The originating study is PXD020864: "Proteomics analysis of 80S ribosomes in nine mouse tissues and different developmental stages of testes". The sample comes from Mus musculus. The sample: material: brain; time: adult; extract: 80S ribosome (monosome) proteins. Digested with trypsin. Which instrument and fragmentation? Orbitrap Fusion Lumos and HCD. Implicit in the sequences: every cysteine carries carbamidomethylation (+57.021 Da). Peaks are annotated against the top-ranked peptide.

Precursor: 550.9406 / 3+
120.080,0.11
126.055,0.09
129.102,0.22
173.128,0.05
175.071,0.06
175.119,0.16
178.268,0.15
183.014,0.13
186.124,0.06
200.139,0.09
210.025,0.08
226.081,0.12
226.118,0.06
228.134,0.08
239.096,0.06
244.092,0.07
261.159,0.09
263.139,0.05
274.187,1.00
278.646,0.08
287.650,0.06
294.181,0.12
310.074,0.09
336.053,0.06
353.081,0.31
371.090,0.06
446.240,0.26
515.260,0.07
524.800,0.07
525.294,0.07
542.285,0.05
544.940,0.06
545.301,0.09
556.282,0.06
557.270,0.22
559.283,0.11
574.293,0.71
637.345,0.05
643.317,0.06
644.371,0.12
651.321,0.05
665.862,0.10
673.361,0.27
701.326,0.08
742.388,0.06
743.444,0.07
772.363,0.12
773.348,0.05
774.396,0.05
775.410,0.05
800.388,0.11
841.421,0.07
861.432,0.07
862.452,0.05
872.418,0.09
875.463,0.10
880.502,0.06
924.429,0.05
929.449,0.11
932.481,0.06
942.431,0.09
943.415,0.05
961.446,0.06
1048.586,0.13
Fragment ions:
imm(F): 120.080
y1: 175.119
VQ-CO internal: 200.139
b2-H2O: 226.081
VQ internal: 228.134
b2: 244.092
y2: 274.187
y5-H2O^2+: 278.646
y5^2+: 287.650
y4: 446.240
precursor-H2O^3+: 544.940
y5-H2O: 556.282
y5-NH3: 557.270
y5: 574.293
y6: 673.361
b6-H2O: 701.326
b7-H2O: 772.363
b7-NH3: 773.348
y7: 774.396
y8: 861.432
y9: 932.481
What it could be:
- ENAEKFASTVQGDVR, secure
Modified residues: none
Chemical formula: C69H111N21O26
Calculated mass: 1649.8009 Da
Mass error: -0.6 ppm
Bonds covered: 9 of 14
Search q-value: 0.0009
Species: Mus musculus
Measured neutral mass: 1649.800 Da
Residues whose order the peaks leave open: E1-N2, A3-F6, G12-D13